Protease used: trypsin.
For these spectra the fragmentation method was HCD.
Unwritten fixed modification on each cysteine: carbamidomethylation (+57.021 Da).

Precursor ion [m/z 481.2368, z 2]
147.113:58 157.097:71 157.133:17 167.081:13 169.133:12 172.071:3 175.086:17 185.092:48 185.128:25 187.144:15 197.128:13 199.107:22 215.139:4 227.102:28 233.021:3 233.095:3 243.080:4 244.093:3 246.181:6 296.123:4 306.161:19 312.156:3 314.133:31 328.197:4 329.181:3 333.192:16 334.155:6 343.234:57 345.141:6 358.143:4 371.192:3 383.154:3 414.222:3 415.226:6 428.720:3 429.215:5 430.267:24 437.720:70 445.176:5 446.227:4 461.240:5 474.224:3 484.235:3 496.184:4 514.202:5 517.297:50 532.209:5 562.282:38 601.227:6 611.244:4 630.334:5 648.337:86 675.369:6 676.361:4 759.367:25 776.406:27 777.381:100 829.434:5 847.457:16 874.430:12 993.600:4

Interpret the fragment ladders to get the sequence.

A neutral mass of 960.459 Da follows from the precursor at m/z 481.2368 with charge 2+.

y ladder, read from the C-terminal end, beginning with water plus a proton (19.018):
y1 147.113: +128.095 = K
y2 246.181: +99.068 = V
y3 343.234: +97.053 = P
y4 430.267: +87.033 = S
y5 517.297: +87.030 = S
y6 648.337: +131.040 = M
y7 777.381: +129.044 = E
y8 874.430: +97.049 = P
Last y ion to whole peptide (MH+): 87.04 = S

b ions, from the N-terminus, starting at a proton (1.007):
b2 185.092: +184.085 = a gap, perhaps P + S
b3 314.133: +129.041 = E
b4 445.176: +131.043 = M
b5 532.209: +87.033 = S

Spectrum assigned to SPEMSSPVK (calc. 960.459 Da).

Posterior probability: 99%
Ion assignments:
y1	147.113
a2	157.097
b2-H2O	167.081
internal PV-CO	169.133
b2	185.092
internal PV	197.128
internal PE-CO	199.107
internal PE	227.102
y2	246.181
b3-H2O	296.123
b3	314.133
y3	343.234
internal PEM	358.143
internal SSPV	371.192
y8-H2O++	428.720
y4	430.267
y8++	437.720
b4	445.176
b5-H2O	514.202
y5	517.297
b5	532.209
b6-H2O	601.227
y6-H2O	630.334
y6	648.337
y7-H2O	759.367
y7	777.381
y8	874.430